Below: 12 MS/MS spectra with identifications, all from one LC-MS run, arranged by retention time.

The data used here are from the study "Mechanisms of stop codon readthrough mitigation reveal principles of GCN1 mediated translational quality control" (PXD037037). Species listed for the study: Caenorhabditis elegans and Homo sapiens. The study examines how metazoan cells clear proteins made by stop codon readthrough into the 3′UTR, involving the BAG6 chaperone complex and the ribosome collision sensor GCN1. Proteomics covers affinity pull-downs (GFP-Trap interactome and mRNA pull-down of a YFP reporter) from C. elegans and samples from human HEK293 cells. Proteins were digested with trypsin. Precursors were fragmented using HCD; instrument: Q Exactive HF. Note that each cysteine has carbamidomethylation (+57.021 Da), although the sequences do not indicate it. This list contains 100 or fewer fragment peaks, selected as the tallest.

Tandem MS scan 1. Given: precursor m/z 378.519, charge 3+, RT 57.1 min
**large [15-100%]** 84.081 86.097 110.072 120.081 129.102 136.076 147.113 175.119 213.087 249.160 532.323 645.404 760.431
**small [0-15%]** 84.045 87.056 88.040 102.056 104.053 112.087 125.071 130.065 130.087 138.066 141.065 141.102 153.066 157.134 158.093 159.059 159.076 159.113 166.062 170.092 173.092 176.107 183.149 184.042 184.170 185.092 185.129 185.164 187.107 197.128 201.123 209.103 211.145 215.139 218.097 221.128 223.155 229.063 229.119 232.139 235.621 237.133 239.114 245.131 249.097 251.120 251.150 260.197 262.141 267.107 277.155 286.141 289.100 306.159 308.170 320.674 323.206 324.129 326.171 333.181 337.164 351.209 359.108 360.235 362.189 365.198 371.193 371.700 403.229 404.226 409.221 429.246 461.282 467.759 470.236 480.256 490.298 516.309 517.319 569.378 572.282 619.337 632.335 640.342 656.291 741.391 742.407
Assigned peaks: y1 (147.113), y2 (262.141), y3 (333.181), y4 (470.236), y4++ (235.621), y6 (640.342), y6++ (320.674), y7 (741.391), y7++ (371.193), y1-H2O (129.102), y1-NH3 (130.087), y7-H2O++ (362.189), b2-NH3 (229.063), a1 (87.056), a2 (218.097), internal-GLH (308.170), internal-HAD (324.129), internal-TGLH (409.221), K-NH3 immonium (84.081), L/I immonium (86.097), D immonium (88.040), M immonium (104.053), H immonium (110.072), F immonium (120.081)
Peptide: NMFTGLHADK (confident, 99%)
Elemental formula: C49H76N14O15S
Share of listed intensity explained: 37%
Source protein: DUF19 domain-containing protein (CELE_F54E4.3, Q93786)
Likely also present: YLPDLATGRK, 3+, precursor 378.55. Ions: b2 (277.155), y3 (360.235), y4 (461.282), y5 (532.323), y6 (645.404), y7 (760.431)

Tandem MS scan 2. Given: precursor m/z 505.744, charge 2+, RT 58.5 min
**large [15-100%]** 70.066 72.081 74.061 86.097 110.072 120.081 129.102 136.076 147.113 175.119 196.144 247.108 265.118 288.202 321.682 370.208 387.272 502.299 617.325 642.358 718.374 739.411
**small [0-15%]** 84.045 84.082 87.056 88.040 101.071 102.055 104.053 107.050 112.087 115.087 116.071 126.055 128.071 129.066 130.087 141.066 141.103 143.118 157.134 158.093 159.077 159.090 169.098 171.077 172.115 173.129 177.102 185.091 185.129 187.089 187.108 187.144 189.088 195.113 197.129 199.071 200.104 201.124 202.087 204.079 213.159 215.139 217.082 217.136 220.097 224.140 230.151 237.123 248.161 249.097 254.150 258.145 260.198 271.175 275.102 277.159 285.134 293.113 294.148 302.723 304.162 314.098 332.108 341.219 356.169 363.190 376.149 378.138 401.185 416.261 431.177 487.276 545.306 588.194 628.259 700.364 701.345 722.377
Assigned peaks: y1 (175.119), y2 (288.202), y3 (387.272), y4 (502.299), y5 (617.325), y6 (718.374), b2 (293.113), y1-NH3 (158.093), y2-NH3 (271.175), y6-H2O (700.364), y6-NH3 (701.345), b2-H2O (275.102), b3-H2O (376.149), a1 (102.055), a2 (265.118), internal-TDD-H2O (314.098), internal-TDD (332.108), internal-TDDV (431.177), V immonium (72.081), T immonium (74.061), E-H2O immonium (84.045), L/I immonium (86.097), D immonium (88.040), R-NH3 immonium (112.087), Y immonium (136.076)
Peptide: EYTDDVLR (confident, 99%)
Elemental formula: C43H67N11O17
Share of listed intensity explained: 40%
Source protein: Tyrosine--tRNA ligase (yars-1, G5ED95)

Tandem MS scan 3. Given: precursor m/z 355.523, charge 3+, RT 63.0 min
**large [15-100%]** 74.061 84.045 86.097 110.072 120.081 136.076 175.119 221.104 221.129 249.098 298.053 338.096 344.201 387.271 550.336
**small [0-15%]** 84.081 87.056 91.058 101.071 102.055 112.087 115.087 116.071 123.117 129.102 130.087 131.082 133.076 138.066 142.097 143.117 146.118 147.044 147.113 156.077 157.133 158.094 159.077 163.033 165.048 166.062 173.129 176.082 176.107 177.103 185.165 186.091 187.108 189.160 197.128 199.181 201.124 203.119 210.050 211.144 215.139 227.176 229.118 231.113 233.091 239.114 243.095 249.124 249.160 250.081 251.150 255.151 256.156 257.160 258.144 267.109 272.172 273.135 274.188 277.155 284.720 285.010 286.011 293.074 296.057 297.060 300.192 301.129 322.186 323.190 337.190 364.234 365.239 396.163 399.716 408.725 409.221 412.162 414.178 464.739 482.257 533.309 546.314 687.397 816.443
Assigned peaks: y1 (175.119), y2 (274.188), y3 (387.271), y4 (550.336), y5 (687.397), y5++ (344.201), y6 (816.443), y6++ (408.725), y7++ (482.257), b2 (249.124), y1-NH3 (158.094), y2-NH3 (257.160), y4-NH3 (533.309), y6-H2O++ (399.716), b2-H2O (231.113), a1 (74.061), a2 (221.129), internal-EH-CO (239.114), internal-EH-H2O (249.098), internal-YL-CO (249.160), internal-EH (267.109), internal-HY-CO (273.135), internal-YL (277.155), internal-HY (301.129), internal-FEH (414.178), E-H2O immonium (84.045), L/I immonium (86.097), E immonium (102.055), H immonium (110.072), R-NH3 immonium (112.087), F immonium (120.081), Y immonium (136.076)
Peptide: TFEHYLVR (confident, 99%)
Elemental formula: C50H73N13O13
Share of listed intensity explained: 56%
Source protein: FERM domain-containing protein (tln-1, G5EGK1)

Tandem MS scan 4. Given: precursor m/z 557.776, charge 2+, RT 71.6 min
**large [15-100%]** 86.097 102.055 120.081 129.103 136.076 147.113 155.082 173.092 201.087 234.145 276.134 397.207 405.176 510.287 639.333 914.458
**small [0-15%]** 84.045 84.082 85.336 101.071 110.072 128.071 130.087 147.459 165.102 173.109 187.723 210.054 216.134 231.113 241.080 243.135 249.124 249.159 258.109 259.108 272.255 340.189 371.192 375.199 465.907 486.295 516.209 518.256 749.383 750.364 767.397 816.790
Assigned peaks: y1 (147.113), y2 (234.145), y3 (397.207), y4 (510.287), y5 (639.333), y6 (767.397), y7 (914.458), b2 (201.087), y1-H2O (129.103), y1-NH3 (130.087), y2-H2O (216.134), y6-H2O (749.383), y6-NH3 (750.364), y6-H2O++ (375.199), a2 (173.092), internal-EL (243.135), internal-QE (258.109), internal-FQ (276.134), internal-QEL (371.192), internal-EFQ (405.176), E-H2O immonium (84.045), K-NH3 immonium (84.082), L/I immonium (86.097), Q immonium (101.071), E immonium (102.055), F immonium (120.081), Y immonium (136.076)
Peptide: AEFQELYSK (confident, 99%)
Elemental formula: C51H75N11O17
Share of listed intensity explained: 81%
Source protein: Annexin (nex-1, G5EEA8)

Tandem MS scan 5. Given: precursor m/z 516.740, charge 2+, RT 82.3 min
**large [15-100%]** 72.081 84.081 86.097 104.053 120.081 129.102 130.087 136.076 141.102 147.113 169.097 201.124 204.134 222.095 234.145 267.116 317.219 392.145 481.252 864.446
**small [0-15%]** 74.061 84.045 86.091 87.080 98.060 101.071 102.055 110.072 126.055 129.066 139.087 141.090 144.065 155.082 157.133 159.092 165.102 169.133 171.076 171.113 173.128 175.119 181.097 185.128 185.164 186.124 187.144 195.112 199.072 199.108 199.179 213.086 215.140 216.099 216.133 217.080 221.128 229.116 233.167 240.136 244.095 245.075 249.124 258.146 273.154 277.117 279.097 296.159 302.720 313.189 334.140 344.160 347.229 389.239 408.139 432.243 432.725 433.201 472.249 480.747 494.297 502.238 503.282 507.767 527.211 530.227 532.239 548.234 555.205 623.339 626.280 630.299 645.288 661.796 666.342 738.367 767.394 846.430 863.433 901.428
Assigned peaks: y1 (147.113), y2 (234.145), y3 (347.229), y4 (494.297), y5 (623.339), y6 (738.367), y7 (901.428), y1-H2O (129.102), y1-NH3 (130.087), y2-H2O (216.133), a2 (267.116), internal-DEF (392.145), internal-YDE (408.139), internal-YDEF (555.205), E-H2O immonium (84.045), K-NH3 immonium (84.081), L/I immonium (86.097), E immonium (102.055), M immonium (104.053), F immonium (120.081), Y immonium (136.076)
Peptide: MYDEFLSK (confident, 99%)
Elemental formula: C47H69N9O15S
Share of listed intensity explained: 40%
Source protein: cAMP-dependent protein kinase regulatory subunit (kin-2, P30625)

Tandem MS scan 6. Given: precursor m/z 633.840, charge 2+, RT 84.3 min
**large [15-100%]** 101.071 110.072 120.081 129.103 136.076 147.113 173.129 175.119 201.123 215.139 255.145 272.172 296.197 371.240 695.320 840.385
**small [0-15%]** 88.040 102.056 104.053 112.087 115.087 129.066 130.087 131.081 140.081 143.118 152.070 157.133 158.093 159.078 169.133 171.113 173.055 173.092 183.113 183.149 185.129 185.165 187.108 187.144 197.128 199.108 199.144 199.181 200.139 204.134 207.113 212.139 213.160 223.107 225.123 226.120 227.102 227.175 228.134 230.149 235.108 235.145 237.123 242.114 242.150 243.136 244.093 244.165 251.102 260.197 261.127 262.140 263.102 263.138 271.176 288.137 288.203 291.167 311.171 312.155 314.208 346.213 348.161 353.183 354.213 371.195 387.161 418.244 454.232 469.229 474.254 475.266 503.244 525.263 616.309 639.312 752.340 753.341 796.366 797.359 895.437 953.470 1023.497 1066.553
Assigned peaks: y1 (147.113), y2 (204.134), y3 (291.167), y4 (454.232), y5 (525.263), y6 (639.312), y8 (840.385), y9 (953.470), y10 (1066.553), b2 (201.123), b3 (314.208), y1-H2O (129.103), y1-NH3 (130.087), y2-NH3 (187.108), b2-H2O (183.113), b3-H2O (296.197), a2 (173.129), internal-SNNA (387.161), Y immonium (136.076)
Peptide: LSLLSNNAYSGK (confident, 99%)
Elemental formula: C55H91N15O19
Share of listed intensity explained: 26%
Source protein: DNA primase large subunit (pri-2, O02334)

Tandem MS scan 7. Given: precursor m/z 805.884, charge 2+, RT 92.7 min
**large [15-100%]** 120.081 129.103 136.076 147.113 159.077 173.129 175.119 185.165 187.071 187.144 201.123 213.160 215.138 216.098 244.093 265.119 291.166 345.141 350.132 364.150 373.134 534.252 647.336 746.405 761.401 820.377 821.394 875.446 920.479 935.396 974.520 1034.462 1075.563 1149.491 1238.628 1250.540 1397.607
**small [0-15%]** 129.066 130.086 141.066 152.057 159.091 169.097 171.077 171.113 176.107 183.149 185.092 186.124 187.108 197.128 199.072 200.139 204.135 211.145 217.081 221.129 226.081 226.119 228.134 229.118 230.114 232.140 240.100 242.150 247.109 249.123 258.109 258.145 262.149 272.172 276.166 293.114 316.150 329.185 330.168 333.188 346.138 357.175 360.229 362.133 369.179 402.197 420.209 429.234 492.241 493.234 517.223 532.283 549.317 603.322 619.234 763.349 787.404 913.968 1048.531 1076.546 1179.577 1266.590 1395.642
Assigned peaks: y1 (147.113), y2 (204.135), y3 (291.166), y4 (420.209), y5 (534.252), y6 (647.336), y7 (746.405), y8 (875.446), y9 (974.520), y10 (1075.563), y11 (1238.628), b2 (187.071), b3 (244.093), b4 (373.134), y1-H2O (129.103), y1-NH3 (130.086), y2-H2O (186.124), y2-NH3 (187.108), y4-H2O (402.197), y5-NH3 (517.223), b3-H2O (226.081), b6-H2O (619.234), a2 (159.077), a3 (216.098), a4 (345.141), internal-AGE-H2O (240.100), internal-AGE (258.109), internal-TVE (330.168), internal-GEY (350.132), internal-INE (357.175), internal-TVEV (429.234), Y immonium (136.076)
Peptide: DAGEYTVEVINESGK (confident, 99%)
Elemental formula: C68H107N17O28
Share of listed intensity explained: 43%
Source protein: Muscle M-line assembly protein unc-89 (unc-89, O01761)

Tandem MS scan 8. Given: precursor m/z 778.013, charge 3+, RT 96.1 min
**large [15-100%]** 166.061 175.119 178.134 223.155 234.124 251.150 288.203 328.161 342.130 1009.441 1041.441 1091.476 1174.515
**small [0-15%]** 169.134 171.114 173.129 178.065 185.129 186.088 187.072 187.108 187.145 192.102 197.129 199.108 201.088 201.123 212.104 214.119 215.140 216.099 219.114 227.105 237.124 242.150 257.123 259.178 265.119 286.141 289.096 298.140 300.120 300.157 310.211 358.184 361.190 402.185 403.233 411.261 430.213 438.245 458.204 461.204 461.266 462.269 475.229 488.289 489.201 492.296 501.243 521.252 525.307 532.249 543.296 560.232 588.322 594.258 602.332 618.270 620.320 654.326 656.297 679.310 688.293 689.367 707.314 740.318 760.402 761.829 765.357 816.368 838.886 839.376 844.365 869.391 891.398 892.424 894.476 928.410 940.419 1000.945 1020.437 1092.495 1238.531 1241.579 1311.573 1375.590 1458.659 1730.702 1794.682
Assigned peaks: y1 (175.119), y2 (288.203), y3 (403.233), y5 (602.332), y7 (891.398), y8 (1020.437), y9 (1091.476), y10 (1238.531), y11 (1375.590), y11++ (688.293), y12++ (761.829), y17++ (1041.441), y18+++ (740.318), b2 (251.150), b14 (1730.702), y10-CH4SO (1174.515), y11-CH4SO (1311.573), y11-CH4SO++ (656.297), y17-CH4SO++ (1009.441), a2 (223.155), internal-ADL (300.157), internal-PED (342.130), internal-PEDF (489.201)
Peptide: LHPEDFAFHM[Oxidation]AECEQADLR (confident, 99%)
Elemental formula: C100H146N28O33S2
Share of listed intensity explained: 43%
Source protein: Putative aminopeptidase W07G4.4 (lap-2, Q27245)

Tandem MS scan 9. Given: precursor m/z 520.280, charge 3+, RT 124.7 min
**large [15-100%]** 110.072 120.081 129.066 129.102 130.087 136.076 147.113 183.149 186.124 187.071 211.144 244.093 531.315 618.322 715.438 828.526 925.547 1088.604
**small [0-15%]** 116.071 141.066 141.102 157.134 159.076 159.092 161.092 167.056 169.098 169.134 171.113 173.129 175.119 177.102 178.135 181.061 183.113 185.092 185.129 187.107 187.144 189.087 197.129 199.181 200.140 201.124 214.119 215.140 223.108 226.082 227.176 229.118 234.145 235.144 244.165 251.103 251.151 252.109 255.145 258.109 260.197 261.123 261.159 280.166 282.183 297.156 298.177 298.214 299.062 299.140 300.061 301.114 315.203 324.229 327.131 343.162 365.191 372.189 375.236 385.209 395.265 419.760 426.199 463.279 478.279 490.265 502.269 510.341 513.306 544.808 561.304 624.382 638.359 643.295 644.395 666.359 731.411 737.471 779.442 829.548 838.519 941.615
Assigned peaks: y1 (147.113), y2 (260.197), y3++ (187.144), y4 (510.341), y5 (624.382), y6 (737.471), y7 (838.519), y7++ (419.760), y8 (925.547), y8++ (463.279), y9 (1088.604), y9++ (544.808), b2 (129.066), b3 (258.109), y1-H2O (129.102), y1-NH3 (130.087), internal-GEN (301.114), internal-ENV (343.162), internal-LNH (365.191), internal-LNHL (478.279), H immonium (110.072), Y immonium (136.076)
Peptide: AGENVYSTLNHLLK (confident, 99%)
Elemental formula: C69H111N19O22
Share of listed intensity explained: 29%
Source protein: Putative endoplasmic reticulum metallopeptidase 1-B (C44B7.11, Q18600)

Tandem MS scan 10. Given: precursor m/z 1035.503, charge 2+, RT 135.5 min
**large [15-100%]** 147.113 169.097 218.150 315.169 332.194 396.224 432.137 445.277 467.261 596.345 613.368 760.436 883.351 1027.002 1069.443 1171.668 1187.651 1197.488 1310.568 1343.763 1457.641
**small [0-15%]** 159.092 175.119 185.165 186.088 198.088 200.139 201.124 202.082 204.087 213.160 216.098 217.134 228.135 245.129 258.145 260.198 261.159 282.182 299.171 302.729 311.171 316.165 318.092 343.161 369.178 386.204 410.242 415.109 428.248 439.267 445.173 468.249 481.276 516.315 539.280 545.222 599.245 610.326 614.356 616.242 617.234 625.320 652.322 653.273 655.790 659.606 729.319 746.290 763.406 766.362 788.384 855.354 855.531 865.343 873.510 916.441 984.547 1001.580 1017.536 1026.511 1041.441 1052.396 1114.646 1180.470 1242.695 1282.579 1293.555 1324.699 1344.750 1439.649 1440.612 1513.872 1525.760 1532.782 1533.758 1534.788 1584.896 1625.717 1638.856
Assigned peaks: y1 (147.113), y2 (218.150), y3 (332.194), y4 (445.277), y5 (516.315), y6 (613.368), y7 (760.436), y8 (873.510), y9 (1001.580), y10 (1187.651), y11 (1324.699), y13++ (763.406), y14 (1638.856), b2 (202.082), b4 (432.137), b5 (545.222), b7 (746.290), b8 (883.351), b9 (1069.443), b10 (1197.488), b10++ (599.245), b11 (1310.568), b11++ (655.790), b12 (1457.641), b12++ (729.319), b14 (1625.717), y2-H2O (200.139), y2-NH3 (201.124), y3-NH3 (315.169), y4-NH3 (428.248), y6-NH3 (596.345), y9-NH3 (984.547), b4-NH3 (415.109), b8-H2O (865.343), b9-NH3 (1052.396), b10-NH3 (1180.470), b11-NH3 (1293.555), b12-H2O (1439.649), b12-NH3 (1440.612), a8 (855.354), a9 (1041.441), a11 (1282.579), precursor-H2O++ (1026.511), precursor-NH3++ (1027.002), internal-PA (169.097), internal-NA (186.088), internal-FP-CO (217.134), internal-IN (228.135), internal-FP (245.129), internal-IF (261.159), internal-PAL (282.182), internal-ALN (299.171), internal-FPA (316.165), internal-SDD (318.092), internal-DIN (343.161), internal-PALN (396.224), internal-PALNA (467.261), W immonium (159.092)
Peptide: NSDDINSHWQIFPALNAK (fairly confident, 90%)
Elemental formula: C92H136N26O29
Share of listed intensity explained: 73%
Source protein: MIR domain-containing protein (CELE_R12E2.13, O61793)
Likely also present: QSIGVAAVTAGPGLTNTITAVK, 2+, precursor 1035.09. Ions: b2 (216.098), b4 (386.204), y11 (1114.646), y12 (1171.668), y13 (1242.695), y17 (1584.896)

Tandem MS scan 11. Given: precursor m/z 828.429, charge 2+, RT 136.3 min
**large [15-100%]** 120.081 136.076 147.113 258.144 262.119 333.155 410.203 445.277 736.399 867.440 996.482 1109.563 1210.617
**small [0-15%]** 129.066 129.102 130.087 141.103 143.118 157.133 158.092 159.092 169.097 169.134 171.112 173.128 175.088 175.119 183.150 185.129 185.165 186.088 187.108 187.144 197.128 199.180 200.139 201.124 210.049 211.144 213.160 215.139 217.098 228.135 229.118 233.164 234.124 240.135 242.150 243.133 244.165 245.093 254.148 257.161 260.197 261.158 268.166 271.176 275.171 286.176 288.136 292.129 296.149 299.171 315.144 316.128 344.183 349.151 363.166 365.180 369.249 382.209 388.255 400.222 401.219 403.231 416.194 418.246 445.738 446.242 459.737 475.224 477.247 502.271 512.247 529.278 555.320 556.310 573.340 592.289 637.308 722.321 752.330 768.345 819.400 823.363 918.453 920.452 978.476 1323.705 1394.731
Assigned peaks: y1 (147.113), y2 (275.171), y3 (388.255), y4 (445.277), y5 (573.340), y6 (736.399), y7 (867.440), y8 (996.482), y9 (1109.563), y10 (1210.617), y11 (1323.705), y12 (1394.731), b2 (262.119), b3 (333.155), b4 (446.242), b8 (920.452), y1-H2O (129.102), y1-NH3 (130.087), y2-H2O (257.161), y2-NH3 (258.144), y5-NH3 (556.310), y8-H2O (978.476), b2-NH3 (245.093), b3-H2O (315.144), b3-NH3 (316.128), b5-H2O (529.278), a2 (234.124), a4 (418.246), internal-GI-CO (143.118), internal-AL-CO (157.133), internal-NA-CO (158.092), internal-GI (171.112), internal-AL (185.129), internal-NA (186.088), internal-LT-CO (187.144), internal-LT-H2O (197.128), internal-LT (215.139), internal-IQ (242.150), internal-LE (243.133), internal-ALT-H2O (268.166), internal-ALT (286.176), internal-YQ (292.129), internal-NAL (299.171), internal-TLE (344.183), internal-YQG (349.151), internal-NALT (400.222), internal-TLEM (475.224), F immonium (120.081), Y immonium (136.076)
Peptide: FNALTLEMYQGIQK (confident, 99%)
Elemental formula: C75H118N18O22S
Share of listed intensity explained: 73%
Source protein: Delta(3),Delta(2)-enoyl-CoA isomerase (ech-4, Q09603)

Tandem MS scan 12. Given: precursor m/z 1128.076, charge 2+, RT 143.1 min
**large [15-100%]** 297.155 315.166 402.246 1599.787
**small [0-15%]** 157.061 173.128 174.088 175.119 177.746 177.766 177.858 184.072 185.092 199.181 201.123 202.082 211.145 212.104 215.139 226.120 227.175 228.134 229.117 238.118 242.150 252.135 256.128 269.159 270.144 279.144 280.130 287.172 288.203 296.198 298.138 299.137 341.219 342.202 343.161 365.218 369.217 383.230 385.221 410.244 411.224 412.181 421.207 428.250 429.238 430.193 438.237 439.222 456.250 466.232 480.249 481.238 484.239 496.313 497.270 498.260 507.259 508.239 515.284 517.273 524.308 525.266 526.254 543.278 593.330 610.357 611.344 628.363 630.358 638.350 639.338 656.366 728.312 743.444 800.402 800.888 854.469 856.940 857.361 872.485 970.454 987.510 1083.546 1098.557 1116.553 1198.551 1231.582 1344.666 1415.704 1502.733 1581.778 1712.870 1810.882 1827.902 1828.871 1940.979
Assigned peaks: y1 (175.119), y2 (288.203), y3 (402.246), y4 (517.273), y5 (630.358), y6 (743.444), y7 (872.485), y8 (987.510), y9 (1116.553), y10 (1231.582), y11 (1344.666), y12 (1415.704), y13 (1502.733), y14 (1599.787), y14++ (800.402), y15 (1712.870), y15++ (856.940), y16 (1827.902), y17 (1940.979), b2 (202.082), b3 (315.166), b4 (428.250), b5 (543.278), b6 (656.366), y3-NH3 (385.221), y7-H2O (854.469), y14-H2O (1581.778), y16-NH3 (1810.882), b2-H2O (184.072), b3-H2O (297.155), b3-NH3 (298.138), b4-H2O (410.244), b4-NH3 (411.224), b5-H2O (525.266), b5-NH3 (526.254), b6-H2O (638.350), b6-NH3 (639.338), a2 (174.088), a3 (287.172), a5 (515.284), a6 (628.363), internal-SI-CO (173.128), internal-PS (185.092), internal-IL-CO (199.181), internal-SI (201.123), internal-LP (211.145), internal-IL (227.175), internal-NI (228.134), internal-LD (229.117), internal-PSA-H2O (238.118), internal-PSA (256.128), internal-ILD (342.202), internal-IDN (343.161), internal-LPSA (369.217), internal-PSALD (484.239)
Peptide: NSILDLPSALDEDELIDNIR (confident, 99%)
Elemental formula: C96H159N25O37
Share of listed intensity explained: 82%
Source protein: Nicalin (nra-2, A5JYX8)